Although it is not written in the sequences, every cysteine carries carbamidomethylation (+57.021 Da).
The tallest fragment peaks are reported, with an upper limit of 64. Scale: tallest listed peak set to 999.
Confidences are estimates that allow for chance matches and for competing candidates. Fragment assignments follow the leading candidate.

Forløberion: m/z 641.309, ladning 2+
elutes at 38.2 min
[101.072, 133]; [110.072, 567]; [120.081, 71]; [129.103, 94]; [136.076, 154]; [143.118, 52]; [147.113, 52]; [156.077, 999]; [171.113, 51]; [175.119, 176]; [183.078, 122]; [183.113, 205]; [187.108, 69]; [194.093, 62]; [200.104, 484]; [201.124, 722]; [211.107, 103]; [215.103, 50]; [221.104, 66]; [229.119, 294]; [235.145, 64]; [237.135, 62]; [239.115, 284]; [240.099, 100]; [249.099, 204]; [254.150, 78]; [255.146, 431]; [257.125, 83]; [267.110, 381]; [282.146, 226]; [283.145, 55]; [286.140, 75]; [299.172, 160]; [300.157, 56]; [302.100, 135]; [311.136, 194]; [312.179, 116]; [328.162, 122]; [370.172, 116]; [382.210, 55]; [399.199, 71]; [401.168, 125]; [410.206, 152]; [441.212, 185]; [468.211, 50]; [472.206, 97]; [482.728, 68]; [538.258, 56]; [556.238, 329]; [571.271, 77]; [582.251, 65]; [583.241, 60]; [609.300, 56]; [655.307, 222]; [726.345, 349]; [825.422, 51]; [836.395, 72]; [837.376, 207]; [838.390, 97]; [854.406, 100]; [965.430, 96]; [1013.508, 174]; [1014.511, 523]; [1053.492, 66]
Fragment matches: y1 +H at 156.077; y2 +V at 255.146; y3 +D at 370.172; y4 +A at 441.212; y5 +D at 556.238; y6 +V at 655.307; y7 +A at 726.345; y8 +Q at 854.406; y10 +AQ at 1053.492; b2 +EV at 229.119; b3 +A at 300.157; y2-H2O at 237.135; y8-H2O at 836.395; y8-NH3 at 837.376; y9-NH3 at 965.430; y9-H2O^2 at 482.728; b2-H2O at 211.107; b3-H2O at 282.146; b4-H2O at 410.206; b6-H2O at 609.300; a2 at 201.124; int VA-CO at 143.118; int VA at 171.113; int VD-CO at 187.108; int AQ at 200.104; int VD at 215.103; int QQ at 257.125; int AVD at 286.140; int VAQ at 299.172; int DAD at 302.100; int AQQ at 328.162; int AQQA at 399.199; int VDAD at 401.168; immonium Q at 101.072; immonium H at 110.072
Assignment: EVAQQAVDADVH [high]
Chemical formula: C53H84N16O21; Backbone bonds with an ion: 10 of 11; Precursor neutral mass: 1280.603 Da; Residues whose order the peaks leave open: E1-V2

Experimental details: The biological source of the sample is Homo sapiens. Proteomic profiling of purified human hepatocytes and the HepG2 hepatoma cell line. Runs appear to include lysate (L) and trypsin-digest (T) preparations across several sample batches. Frag. method: HCD.